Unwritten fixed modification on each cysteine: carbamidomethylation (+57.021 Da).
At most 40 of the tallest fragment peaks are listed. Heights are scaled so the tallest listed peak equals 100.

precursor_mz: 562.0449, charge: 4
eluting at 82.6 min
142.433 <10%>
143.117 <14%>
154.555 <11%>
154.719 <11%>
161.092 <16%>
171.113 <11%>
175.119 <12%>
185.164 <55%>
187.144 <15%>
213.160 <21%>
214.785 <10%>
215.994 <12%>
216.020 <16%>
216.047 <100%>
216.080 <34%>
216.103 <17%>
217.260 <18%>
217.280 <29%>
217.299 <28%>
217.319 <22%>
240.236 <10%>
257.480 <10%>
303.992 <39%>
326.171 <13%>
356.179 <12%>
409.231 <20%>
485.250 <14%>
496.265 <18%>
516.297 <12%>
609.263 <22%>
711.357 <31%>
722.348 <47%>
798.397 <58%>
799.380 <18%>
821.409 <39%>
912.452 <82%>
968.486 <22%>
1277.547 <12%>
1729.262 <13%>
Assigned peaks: 175.119 = y1 +R, 409.231 = y3 +PH, 496.265 = y4 +S, 711.357 = y7 +GGT, 356.179 = y7^2, 798.397 = y8 +S, 968.486 = y10 +GL, 609.263 = b6, 722.348 = b7 +I, 821.409 = b8 +V
Call: VDHGAEIVIETLGLSGGTSPHR
How sure: probable, 90%
Elemental formula: C96H157N29O33 | Monoisotopic mass: 2244.1499 Da | Share of listed intensity explained: 29% | Backbone bonds with an ion: 9 of 21 | Source protein: Microtubule-associated protein (map2, A0A8M3AW90) | Protein positions: 1686-1707 | Organism: Danio rerio | Measured neutral mass: 2244.150 Da | Order not fixed by the main ion series: V1-E6, I9-L12, G13-L14, G16-T18, P20-H21

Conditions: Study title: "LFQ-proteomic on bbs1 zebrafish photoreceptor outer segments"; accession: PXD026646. The sample under study is from Danio rerio. Sample conditions: material: photoreceptor outer segments (retina); genotype: bbs1 knockout; time: adult, 5 months; extract: sucrose gradient enriched outer segments. The proteins had been digested by trypsin. These are HCD spectra acquired on Q Exactive HF.